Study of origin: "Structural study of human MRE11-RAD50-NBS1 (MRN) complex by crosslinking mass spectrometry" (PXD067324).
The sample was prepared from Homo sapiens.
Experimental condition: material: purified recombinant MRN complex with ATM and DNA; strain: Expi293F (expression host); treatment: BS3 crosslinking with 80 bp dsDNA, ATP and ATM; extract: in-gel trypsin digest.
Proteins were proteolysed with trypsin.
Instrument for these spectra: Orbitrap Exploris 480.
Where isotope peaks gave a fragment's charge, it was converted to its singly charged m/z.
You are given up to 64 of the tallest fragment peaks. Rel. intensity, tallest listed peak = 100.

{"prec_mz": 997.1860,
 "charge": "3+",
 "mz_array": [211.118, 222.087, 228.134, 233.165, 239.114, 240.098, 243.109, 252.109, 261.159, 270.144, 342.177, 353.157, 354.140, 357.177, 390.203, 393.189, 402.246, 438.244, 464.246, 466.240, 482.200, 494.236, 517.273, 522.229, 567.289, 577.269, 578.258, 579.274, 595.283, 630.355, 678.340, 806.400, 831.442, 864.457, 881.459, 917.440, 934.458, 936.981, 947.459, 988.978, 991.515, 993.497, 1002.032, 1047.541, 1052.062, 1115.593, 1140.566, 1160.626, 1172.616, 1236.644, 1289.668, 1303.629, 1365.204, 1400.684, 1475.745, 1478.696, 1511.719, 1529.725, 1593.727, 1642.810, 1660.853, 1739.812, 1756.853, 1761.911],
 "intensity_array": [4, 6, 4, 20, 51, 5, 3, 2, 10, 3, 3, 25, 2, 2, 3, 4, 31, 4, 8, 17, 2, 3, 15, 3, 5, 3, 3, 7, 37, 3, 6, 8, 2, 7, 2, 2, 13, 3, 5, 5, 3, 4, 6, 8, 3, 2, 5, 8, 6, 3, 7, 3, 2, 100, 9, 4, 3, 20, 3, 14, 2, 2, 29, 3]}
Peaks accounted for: 464.246 y4; 579.274 y5 +D; 678.340 y6 +V; 806.400 y7 +Q; 934.458 y8 +Q; 1047.541 y9 +L; 1160.626 y10 +L; 1289.668 y11 +E; 1475.745 y12 +W; 1660.853 y13 +K(+57.02); 1761.911 y14 +T; 881.459 y14^2; 1002.032 y16^2 +LQ; 1115.593 y18^2 +QV; 1172.616 y19^2 +N; 1236.644 y20^2 +Q; 1365.204 y22^2 +EQ; 261.159 b2 +FL; 390.203 b3 +E; 917.440 y8-NH3; 936.981 y15-NH3^2; 233.165 a2; 991.515 prec-NH3^3; 342.177 NQV internal
Candidate peptides:
1. FLEQQNQVLQTK(+57.02)WELLQQVDTSTR 90%
Mass error: +1.9 ppm | Bond coverage: 17 of 23 | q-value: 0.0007 | Protein match: Keratin, type II cytoskeletal 1 (KRT1, P04264) | Protein positions: 200-223 | Residues whose order the peaks leave open: F1-L2, Q7-V8, L9-Q10, T21-R24